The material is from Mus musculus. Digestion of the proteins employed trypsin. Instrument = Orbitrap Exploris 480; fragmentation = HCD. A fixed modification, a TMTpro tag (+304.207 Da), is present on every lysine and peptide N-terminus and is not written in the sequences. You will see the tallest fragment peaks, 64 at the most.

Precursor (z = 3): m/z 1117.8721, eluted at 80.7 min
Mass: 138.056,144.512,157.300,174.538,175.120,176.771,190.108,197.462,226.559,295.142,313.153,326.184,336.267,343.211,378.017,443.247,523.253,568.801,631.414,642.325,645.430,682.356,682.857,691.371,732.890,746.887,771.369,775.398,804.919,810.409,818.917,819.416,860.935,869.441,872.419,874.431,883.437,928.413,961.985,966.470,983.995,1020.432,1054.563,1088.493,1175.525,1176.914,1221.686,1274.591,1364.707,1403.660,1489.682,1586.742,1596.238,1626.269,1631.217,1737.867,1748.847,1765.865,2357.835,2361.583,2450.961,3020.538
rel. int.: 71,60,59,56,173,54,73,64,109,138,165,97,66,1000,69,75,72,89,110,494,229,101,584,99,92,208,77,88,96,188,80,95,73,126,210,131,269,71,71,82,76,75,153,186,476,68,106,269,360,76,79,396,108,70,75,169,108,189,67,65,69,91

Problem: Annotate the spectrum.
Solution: 175.120 -> y1 +R | 343.211 -> y3 +PA | 642.325 -> y6 +PSD | 771.369 -> y7 +E | 872.419 -> y8 +T | 1088.493 -> y10 +SE | 1175.525 -> y11 +S | 1274.591 -> y12 +V | 1489.682 -> y14 +SQ | 1586.742 -> y15 +P | 568.801 -> b8^2 | 1364.707 -> b10 +LD | 682.857 -> b10^2 | 746.887 -> b11^2 +Q | 775.398 -> b12^2 +G | 818.917 -> b13^2 +S | 1765.865 -> b14 +E | 883.437 -> b14^2 | 326.184 -> y3-NH3 | 313.153 -> y6-NH3^2 | 810.409 -> b13-NH3^2 | 1748.847 -> b14-NH3 | 874.431 -> b14-H2O^2 | 966.470 -> b16-H2O^2 | 1737.867 -> a14 | 819.416 -> b13^2+i

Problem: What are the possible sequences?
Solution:
1) RAASETESLDQGSEPSQVSSETEPSDPAR (0.99)

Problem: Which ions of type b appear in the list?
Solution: b8, b10, b11, b12, b13 and b14.

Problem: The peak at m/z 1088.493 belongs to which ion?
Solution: m/z 1088.493, ion y10, the last 10 residues (SETEPSDPAR), charge 1+.

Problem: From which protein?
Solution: E3 ubiquitin-protein ligase HECW2 (Hecw2, Q6I6G8), residues 593 to 621.